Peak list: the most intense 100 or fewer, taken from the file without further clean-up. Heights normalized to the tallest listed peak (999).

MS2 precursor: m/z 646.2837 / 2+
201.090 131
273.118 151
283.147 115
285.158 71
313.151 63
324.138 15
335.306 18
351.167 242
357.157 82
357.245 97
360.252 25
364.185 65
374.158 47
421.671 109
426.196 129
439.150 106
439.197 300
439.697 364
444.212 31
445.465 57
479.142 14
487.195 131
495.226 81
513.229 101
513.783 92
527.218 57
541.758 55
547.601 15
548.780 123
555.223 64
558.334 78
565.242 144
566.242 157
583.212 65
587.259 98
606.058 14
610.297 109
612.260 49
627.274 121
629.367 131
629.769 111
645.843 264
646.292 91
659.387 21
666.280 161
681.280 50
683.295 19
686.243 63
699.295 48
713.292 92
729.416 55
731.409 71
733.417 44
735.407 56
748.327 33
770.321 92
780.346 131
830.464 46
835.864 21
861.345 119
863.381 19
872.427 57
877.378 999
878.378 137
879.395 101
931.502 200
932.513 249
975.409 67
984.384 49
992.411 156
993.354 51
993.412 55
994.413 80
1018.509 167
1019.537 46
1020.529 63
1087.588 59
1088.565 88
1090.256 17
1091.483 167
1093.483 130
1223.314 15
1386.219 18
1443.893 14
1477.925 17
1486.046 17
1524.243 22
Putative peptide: EAVDPNTSDGMR
ID confidence: very strong
Molecular formula: C50H82N16O22S
Backbone bonds with an ion: 6 of 11
Measured neutral mass: 1290.553 Da
Peptide ends: one end was not made by the enzyme
Order not fixed by the main ion series: E1-A2, S8-R12
Identified fragments: y5 at 565.242; y6 at 666.280; y7 at 780.346; y8 at 877.378; y8²⁺ at 439.197; y9 at 992.411; y10 at 1091.483; b2 at 201.090; internal PNT at 313.151; internal VDPN at 426.196; y8 M+1 at 878.378; y9 M+1 at 993.412

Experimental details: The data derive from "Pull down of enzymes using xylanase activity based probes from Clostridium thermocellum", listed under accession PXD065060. The specimen is from Acetivibrio thermocellus DSM 2360. Sample conditions: strain: DSM 2360; material: secretome; medium: MTC medium with cellobiose. Proteins were digested with trypsin. Acquisition was done on timsTOF HT.